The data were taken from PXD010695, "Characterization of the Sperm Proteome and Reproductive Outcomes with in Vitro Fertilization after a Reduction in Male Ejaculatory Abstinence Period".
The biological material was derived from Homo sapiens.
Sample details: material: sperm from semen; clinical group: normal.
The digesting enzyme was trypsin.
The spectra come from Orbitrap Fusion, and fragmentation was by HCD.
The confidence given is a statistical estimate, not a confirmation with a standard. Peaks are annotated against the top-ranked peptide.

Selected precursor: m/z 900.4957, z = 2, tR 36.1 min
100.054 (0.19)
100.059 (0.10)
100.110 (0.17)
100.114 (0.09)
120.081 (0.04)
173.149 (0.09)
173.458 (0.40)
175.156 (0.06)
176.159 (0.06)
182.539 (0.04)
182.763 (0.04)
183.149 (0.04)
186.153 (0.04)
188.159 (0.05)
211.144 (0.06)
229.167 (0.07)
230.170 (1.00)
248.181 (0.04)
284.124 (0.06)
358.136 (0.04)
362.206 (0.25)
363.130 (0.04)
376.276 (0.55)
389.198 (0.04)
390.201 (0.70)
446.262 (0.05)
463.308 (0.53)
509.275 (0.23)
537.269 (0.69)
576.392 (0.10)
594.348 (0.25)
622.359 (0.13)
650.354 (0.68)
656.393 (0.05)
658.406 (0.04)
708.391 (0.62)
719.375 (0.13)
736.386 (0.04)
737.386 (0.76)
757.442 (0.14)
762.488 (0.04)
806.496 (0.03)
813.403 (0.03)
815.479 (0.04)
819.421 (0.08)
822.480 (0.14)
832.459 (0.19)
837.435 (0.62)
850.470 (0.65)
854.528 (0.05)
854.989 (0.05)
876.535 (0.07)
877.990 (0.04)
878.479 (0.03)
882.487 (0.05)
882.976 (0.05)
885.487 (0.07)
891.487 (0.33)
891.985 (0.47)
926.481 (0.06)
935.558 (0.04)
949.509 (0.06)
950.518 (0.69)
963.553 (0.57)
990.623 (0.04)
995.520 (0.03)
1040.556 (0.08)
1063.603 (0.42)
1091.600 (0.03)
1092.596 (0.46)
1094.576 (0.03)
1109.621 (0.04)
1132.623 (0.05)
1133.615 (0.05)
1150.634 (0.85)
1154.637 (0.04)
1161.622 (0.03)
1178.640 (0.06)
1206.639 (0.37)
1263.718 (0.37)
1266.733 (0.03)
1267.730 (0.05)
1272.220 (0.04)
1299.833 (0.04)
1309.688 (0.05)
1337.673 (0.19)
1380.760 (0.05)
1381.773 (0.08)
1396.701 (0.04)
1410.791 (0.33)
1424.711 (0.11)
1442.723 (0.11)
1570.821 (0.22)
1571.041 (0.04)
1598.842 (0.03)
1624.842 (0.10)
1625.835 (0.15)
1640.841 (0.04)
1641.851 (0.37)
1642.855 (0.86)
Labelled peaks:
* 120.081 = immonium F
* 230.170 = intact tag
* 362.206 = a1
* 376.276 = y1
* 390.201 = b1
* 463.308 = y2
* 509.275 = a2
* 537.269 = b2
* 594.348 = y3
* 622.359 = a3
* 650.354 = b3
* 708.391 = y4
* 719.375 = b4-H2O
* 737.386 = b4
* 819.421 = y5-H2O
* 822.480 = a5
* 832.459 = b5-H2O
* 837.435 = y5
* 850.470 = b5
* 891.487 = prec-H2O(2+)
* 891.985 = prec-NH3(2+)
* 935.558 = a6
* 950.518 = y6
* 963.553 = b6
* 1063.603 = y7
* 1092.596 = b7
* 1132.623 = y8-H2O
* 1133.615 = y8-NH3
* 1150.634 = y8
* 1178.640 = a8
* 1206.639 = b8
* 1263.718 = y9
* 1309.688 = a9
* 1337.673 = b9
* 1410.791 = y10
* 1424.711 = b10
Top hit: (+229.16)-C(+57.02)FLSLLENMSK(+229.16)
Confidence: almost certain, 99%
Modified residues: a TMT 6/10/11-plex tag on the N-terminus, carbamidomethylation on C1 and a TMT 6/10/11-plex tag on K11 | Formula: C74[13C]8H136N16[15N]2O22S2 | Calculated monoisotopic mass: 1798.9727 Da | Mass error: +2.3 ppm | Precursor neutral mass: 1798.977 Da | Residues whose order the peaks leave open: none